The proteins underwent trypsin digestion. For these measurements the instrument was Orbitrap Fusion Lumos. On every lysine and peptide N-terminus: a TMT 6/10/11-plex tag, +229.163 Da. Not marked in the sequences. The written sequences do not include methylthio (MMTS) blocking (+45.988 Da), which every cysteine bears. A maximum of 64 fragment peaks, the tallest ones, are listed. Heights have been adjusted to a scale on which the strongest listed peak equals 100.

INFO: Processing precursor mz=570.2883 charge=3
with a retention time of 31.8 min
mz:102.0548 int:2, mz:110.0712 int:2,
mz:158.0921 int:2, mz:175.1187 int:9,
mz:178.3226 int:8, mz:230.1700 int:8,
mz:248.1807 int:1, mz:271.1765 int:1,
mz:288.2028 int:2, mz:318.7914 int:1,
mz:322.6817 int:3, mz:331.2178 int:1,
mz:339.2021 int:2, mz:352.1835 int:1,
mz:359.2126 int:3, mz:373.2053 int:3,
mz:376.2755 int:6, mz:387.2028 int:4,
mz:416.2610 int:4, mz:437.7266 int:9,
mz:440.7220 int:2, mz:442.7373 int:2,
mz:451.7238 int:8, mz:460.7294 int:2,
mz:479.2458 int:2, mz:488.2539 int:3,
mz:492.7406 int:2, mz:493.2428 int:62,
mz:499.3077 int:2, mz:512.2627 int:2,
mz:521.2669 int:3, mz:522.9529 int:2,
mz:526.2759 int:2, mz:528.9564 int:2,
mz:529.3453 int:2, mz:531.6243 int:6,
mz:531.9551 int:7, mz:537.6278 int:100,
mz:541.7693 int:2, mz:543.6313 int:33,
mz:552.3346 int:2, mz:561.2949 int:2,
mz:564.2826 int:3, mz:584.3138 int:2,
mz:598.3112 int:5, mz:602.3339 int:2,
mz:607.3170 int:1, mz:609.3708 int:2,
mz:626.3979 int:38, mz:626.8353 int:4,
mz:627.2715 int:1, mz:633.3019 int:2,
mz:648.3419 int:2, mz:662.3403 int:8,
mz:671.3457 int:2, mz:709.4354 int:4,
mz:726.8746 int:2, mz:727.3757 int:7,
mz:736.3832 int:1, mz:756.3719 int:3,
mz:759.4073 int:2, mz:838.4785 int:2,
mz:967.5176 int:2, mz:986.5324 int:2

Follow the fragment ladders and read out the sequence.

Neutral precursor mass: 1707.843 Da, from m/z 570.2883 at charge 3+.

Reading from the C-terminal end, the y series starts at water plus a proton (19.018):
y1 175.1187: +156.1009 = R
y2 288.2028: +113.0841 = L/I
y3 416.2610: +128.0582 = Q
y4 529.3453: +113.0843 = L/I
y5 626.3979: +97.0526 = P
From the last y ion to the whole peptide (MH+): 1082.45 = a gap of unknown composition

b fragments, read from the N-terminus, starting with one proton (1.007):
b1 359.2126: +358.2053 = E with the terminal +229.16
b2 488.2539: +129.0413 = E

From b 488.2539, y 626.3979 and the neutral mass: 595.21 = a gap of unknown composition

These singly charged ions give only part of the sequence: EE<gap 595.21>PLQLR. L = Leu or Ile.

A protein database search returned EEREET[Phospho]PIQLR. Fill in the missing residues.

- REET[Phospho]: calculated 595.200, observed 595.21
Total: 1707.840 Da calculated, 1707.843 Da from the precursor.

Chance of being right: 99%
Peak assignments: 102.05 imm(E), 158.09 y1-NH3, 175.12 y1, 230.17 cleaved tag, 271.18 y2-NH3, 288.20 y2, 322.68 b3++, 331.22 a1, 339.20 internal PIQ, 359.21 b1, 387.20 b4++, 416.26 y3, 451.72 b5++, 488.25 b2, 493.24 b6-H3PO4++, 529.35 y4, 537.63 p-H3PO4+++, 541.77 b7-H3PO4++, 564.28 p-H2O+++, 598.31 b8-H3PO4++, 609.37 y5-NH3, 626.40 y5, 626.84 y10-H3PO4++, 662.34 b9-H3PO4++, 709.44 y6-H3PO4, 756.37 b4-NH3, 838.48 y7-H3PO4, 967.52 y8-H3PO4